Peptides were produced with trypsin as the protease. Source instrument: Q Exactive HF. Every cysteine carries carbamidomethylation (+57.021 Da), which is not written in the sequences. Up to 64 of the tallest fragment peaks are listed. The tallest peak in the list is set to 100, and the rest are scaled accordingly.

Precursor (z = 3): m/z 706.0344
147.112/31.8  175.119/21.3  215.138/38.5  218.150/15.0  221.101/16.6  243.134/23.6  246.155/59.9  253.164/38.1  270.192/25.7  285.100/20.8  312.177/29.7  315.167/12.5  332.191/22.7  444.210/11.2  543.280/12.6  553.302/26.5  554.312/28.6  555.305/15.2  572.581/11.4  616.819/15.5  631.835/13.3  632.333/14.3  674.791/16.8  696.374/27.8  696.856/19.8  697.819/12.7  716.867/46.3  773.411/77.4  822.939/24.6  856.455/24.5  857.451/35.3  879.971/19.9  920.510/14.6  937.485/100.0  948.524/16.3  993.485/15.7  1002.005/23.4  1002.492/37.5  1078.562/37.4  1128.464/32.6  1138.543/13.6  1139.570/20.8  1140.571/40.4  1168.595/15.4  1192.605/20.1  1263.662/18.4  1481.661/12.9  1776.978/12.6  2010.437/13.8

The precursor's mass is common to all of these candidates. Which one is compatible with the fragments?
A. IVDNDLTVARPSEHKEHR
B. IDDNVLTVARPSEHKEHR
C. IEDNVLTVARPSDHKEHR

C. For the b and y ions, the match counts are 3 for A, 3 for B and 10 for C.

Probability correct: 99%
Fragment assignments:
175.119	y1
312.177	y2
616.819	y10^2
716.867	y12^2
773.411	y13^2
822.939	y14^2
879.971	y15^2
937.485	y16^2
1002.005	y17^2
243.134	b2
993.485	y17-17^2
696.856	b13-18^2
215.138	a2